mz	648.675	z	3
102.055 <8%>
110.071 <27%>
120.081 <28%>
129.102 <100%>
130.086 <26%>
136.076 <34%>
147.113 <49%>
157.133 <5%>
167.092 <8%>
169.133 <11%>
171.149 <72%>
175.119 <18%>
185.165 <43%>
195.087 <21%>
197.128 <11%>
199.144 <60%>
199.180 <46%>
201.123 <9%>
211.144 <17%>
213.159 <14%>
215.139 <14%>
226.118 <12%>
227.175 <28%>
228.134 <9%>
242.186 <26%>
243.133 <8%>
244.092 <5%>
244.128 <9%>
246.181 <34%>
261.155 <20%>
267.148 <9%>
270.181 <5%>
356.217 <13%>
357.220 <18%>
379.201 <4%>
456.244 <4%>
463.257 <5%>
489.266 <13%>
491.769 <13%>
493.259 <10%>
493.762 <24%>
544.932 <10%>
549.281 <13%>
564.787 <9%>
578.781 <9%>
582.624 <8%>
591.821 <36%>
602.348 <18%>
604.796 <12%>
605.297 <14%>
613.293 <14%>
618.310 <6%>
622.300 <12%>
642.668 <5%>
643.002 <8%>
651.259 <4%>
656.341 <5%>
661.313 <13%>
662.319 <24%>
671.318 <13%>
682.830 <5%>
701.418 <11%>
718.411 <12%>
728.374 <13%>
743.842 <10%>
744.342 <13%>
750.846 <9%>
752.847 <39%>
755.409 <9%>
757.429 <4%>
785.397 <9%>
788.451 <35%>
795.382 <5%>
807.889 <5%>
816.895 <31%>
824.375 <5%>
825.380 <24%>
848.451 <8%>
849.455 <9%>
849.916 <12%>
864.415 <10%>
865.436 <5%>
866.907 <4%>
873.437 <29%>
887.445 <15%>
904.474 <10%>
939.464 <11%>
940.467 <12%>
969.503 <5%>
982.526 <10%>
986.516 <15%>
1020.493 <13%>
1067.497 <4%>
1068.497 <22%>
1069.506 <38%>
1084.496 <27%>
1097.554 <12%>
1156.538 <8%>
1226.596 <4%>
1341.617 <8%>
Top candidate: VVLKYDEN(deam)GHSVINEVK
Match confidence: possible
Other candidates: VVIKYDEN(deam)GHSVINEVK (possible)
I/L variants: identical fragment masses.
Peak annotations (first sequence):
ion	m/z
Imm-E	102.055
Imm-H	110.071
y1-H2O	129.102
y1-NH3	130.086
Imm-Y	136.076
y1	147.113
int(GH-CO)	167.092
a2	171.149
int(VL-CO)	185.165
int(GH)	195.087
b2	199.144
int(VL)	213.159
int(IN)	228.134
int(LK)	242.186
int(NE)	244.092
y2	246.181
int(VINE)	456.244
y8 2+	463.257
y4	489.266
y9 2+	491.769
y14 3+	544.932
y10 2+	549.281
b10 2+	578.781
y15 3+	582.624
y5	602.348
y11-H2O 2+	604.796
y11-H2O 2+ isotope	605.297
b11-H2O 2+	613.293
b11 2+	622.300
parent-H2O 3+	642.668
parent-NH3 3+	643.002
y12 2+	671.318
y6	701.418
b6	718.411
b13 2+	728.374
y13-H2O 2+	743.842
y13-H2O 2+ isotope	744.342
y13 2+	752.847
b14 2+	785.397
y7	788.451
y14-H2O 2+	807.889
y14 2+	816.895
b15 2+	849.916
y15 2+	873.437
y9	982.526
y10	1097.554
y11	1226.596
y12	1341.617

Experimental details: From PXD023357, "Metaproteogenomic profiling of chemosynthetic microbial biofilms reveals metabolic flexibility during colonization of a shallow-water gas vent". Digestion protease: trypsin.